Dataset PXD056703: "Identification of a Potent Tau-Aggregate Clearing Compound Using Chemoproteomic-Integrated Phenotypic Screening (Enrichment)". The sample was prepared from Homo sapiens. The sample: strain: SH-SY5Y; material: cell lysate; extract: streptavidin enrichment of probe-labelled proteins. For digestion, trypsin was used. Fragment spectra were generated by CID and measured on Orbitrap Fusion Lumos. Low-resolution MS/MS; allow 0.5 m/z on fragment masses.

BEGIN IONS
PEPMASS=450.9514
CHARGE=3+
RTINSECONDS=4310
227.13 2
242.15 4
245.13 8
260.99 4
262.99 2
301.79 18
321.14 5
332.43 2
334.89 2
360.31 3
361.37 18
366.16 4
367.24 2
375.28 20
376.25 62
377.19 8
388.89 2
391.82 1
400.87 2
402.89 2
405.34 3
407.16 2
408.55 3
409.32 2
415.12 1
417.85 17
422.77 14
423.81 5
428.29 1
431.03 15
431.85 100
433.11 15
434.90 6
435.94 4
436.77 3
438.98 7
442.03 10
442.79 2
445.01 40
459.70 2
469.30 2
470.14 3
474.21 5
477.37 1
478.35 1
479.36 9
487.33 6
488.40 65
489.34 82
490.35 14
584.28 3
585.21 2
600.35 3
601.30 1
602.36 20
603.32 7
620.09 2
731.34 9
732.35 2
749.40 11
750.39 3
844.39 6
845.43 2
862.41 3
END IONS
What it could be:
* (tmt)-SIGDIFLK(tmt), probability 0.55
* (tmt)-SATLPYIK(tmt), probability 0.05
* other, probability 0.40
More than one sequence is compatible with the scan.
Neutral mass: 1349.832 Da
Peaks accounted for (first sequence): 245.13 y2^2+, 301.79 b4^2+, 375.28 y4^2+, 376.25 y1, 377.19 y1 13C, 422.77 b6-H2O^2+, 431.85 b6^2+, 433.11 y5^2+, 445.01 parent-H2O^3+, 479.36 b7-H2O^2+, 487.33 b3, 488.40 b7^2+, 489.34 y2, 490.35 y2 13C, 584.28 b4-H2O, 602.36 b4, 603.32 b4 13C, 749.40 y4, 750.39 y4 13C, 862.41 b6